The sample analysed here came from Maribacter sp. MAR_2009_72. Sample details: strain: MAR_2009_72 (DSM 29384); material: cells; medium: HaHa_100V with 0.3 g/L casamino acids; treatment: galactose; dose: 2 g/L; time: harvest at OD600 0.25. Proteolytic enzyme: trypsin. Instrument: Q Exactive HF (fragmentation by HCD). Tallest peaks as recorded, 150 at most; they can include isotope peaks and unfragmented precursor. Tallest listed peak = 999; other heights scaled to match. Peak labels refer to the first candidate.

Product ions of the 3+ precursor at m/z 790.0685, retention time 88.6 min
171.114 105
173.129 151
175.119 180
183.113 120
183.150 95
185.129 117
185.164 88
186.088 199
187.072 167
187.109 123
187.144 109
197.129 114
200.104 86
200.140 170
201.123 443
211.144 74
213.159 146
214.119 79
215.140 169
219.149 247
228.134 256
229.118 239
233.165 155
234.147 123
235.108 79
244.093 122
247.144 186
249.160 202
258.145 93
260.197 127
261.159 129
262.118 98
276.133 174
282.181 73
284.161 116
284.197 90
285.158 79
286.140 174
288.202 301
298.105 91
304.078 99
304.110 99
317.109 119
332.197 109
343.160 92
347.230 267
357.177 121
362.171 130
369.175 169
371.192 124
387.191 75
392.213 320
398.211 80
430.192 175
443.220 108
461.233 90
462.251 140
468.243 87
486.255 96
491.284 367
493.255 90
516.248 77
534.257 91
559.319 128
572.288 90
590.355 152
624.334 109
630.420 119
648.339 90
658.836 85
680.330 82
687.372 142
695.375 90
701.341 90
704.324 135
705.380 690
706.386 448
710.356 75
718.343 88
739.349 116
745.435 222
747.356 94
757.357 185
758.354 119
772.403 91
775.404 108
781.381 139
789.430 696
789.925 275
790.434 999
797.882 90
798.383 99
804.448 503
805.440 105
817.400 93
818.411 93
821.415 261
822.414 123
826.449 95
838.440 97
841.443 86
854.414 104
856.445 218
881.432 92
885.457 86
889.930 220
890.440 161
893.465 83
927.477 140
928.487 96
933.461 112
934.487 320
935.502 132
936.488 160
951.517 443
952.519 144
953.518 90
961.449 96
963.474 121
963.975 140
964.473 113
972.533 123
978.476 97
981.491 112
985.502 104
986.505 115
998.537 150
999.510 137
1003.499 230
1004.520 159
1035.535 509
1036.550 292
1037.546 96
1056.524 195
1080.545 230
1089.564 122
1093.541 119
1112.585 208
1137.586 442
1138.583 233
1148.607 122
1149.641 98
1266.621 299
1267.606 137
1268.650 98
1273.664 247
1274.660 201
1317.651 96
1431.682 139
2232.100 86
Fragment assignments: y2 at 234.147; y4 at 392.213; y5 at 491.284; y6 at 590.355; y7 at 705.380; y8 at 804.448; y9 at 951.517; y10 at 1080.545; y11 at 1137.586; y12 at 1266.621; b2 at 171.114; b3 at 286.140; b4 at 387.191; b5 at 486.255; b9 at 856.445; b10 at 1003.499; y7-H2O at 687.372; y9-NH3 at 934.487; y18-NH3^2 at 933.461; b4-H2O at 369.175; b5-H2O at 468.243; b7-H2O at 624.334; b9-H2O at 838.440; b10-H2O at 985.502; a3 at 258.145; int DVF at 362.171; int VGVD at 371.192; y7 13C at 706.386; y9 13C at 952.519; y9 13C2 at 953.518; b10-H2O 13C at 986.505; y11 13C at 1138.583
Top hit: LGDTVGVDVFVEGEFVDVVGTSK
Est. probability: 0.99
Close rivals: none found
Elemental formula: C106H166N24O37
Calculated mass: 2367.1846 Da
Explained intensity: 28%
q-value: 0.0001